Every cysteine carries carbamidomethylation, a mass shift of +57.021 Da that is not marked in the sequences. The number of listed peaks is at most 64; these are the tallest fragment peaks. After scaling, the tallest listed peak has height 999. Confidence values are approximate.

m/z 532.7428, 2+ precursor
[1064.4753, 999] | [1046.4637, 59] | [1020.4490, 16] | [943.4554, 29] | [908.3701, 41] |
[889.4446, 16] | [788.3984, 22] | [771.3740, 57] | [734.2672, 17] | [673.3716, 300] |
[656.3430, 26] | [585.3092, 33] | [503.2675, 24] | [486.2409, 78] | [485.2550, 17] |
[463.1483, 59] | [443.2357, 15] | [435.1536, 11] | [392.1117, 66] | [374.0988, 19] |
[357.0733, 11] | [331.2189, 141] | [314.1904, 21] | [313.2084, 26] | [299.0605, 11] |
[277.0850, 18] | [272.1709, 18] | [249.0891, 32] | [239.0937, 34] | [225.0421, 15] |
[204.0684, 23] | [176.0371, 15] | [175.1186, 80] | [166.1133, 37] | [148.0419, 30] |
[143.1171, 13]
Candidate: M[Oxidation]EQEAERR
Probability: 90%
Alternatives: -
Mods: oxidation on M1
Formula: C40H69N15O17S
Bond coverage: 3 of 7
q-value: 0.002
Protein's organism: Homo sapiens
Observed mass: 1063.471 Da
Stretches of unproven order: M1-E2, Q3-E6
Identified fragments: y1 at 175.1186, a2 at 249.0891, b2 at 277.0850, y2-H2O at 313.2084, y2-NH3 at 314.1904, y2 at 331.2189, y3-NH3 at 443.2357, b6 at 734.2672, y6-NH3 at 771.3740, y6 at 788.3984, parent at 1064.4753

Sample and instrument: Sample species: Homo sapiens. Experimental condition: material: laser-microdissected glomeruli (FFPE kidney biopsy); clinical group: dense deposit disease. The protease used was trypsin.